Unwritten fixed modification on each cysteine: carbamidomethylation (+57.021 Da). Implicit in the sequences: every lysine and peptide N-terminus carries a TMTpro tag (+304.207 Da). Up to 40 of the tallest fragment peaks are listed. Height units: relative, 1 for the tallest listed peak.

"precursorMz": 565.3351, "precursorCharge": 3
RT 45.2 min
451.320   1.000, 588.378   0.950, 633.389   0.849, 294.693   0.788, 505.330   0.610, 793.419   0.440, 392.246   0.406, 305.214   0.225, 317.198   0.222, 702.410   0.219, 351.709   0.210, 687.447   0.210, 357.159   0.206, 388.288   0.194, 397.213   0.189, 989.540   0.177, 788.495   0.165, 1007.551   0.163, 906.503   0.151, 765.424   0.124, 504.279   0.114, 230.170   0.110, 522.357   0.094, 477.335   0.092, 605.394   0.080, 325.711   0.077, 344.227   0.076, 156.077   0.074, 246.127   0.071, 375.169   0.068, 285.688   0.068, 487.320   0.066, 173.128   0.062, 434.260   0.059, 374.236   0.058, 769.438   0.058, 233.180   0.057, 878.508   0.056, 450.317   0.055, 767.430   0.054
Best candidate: SIQCLTVHK
Estimated confidence: 99%
Modified residues: only the fixed ones; Mass error: -0.4 ppm; Bonds covered: 8 of 8; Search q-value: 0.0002; From protein: WD repeat-containing protein 1 (Wdr1, Q5RKI0); Protein positions: 322-330
Peak labels:
451.320   1.000 = y1, 588.378   0.950 = y2, 633.389   0.849 = b3, 294.693   0.788 = y2²⁺, 505.330   0.610 = b2, 793.419   0.440 = b4, 392.246   0.406 = b1, 305.214   0.225 = whole tag, 317.198   0.222 = unknown, 702.410   0.219 = unknown, 351.709   0.210 = unknown, 687.447   0.210 = y3, 357.159   0.206 = int CLT-H2O, 388.288   0.194 = unknown, 397.213   0.189 = unknown, 989.540   0.177 = b6-H2O, 788.495   0.165 = y4, 1007.551   0.163 = b6, 906.503   0.151 = b5, 765.424   0.124 = a4, 504.279   0.114 = unknown, 230.170   0.110 = unknown, 522.357   0.094 = unknown, 477.335   0.092 = a2, 605.394   0.080 = a3, 325.711   0.077 = unknown, 344.227   0.076 = y3²⁺, 156.077   0.074 = unknown, 246.127   0.071 = unknown, 375.169   0.068 = int CLT, 285.688   0.068 = unknown, 487.320   0.066 = b2-H2O, 173.128   0.062 = unknown, 434.260   0.059 = unknown, 374.236   0.058 = unknown, 769.438   0.058 = unknown, 233.180   0.057 = unknown, 878.508   0.056 = a5, 450.317   0.055 = unknown, 767.430   0.054 = unknown

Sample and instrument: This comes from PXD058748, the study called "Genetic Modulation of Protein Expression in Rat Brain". The sample derives from Rattus norvegicus. Sample conditions: material: whole brain. Digestion was done with trypsin. The mass spectrometer used was Orbitrap Fusion, with HCD as the fragmentation method.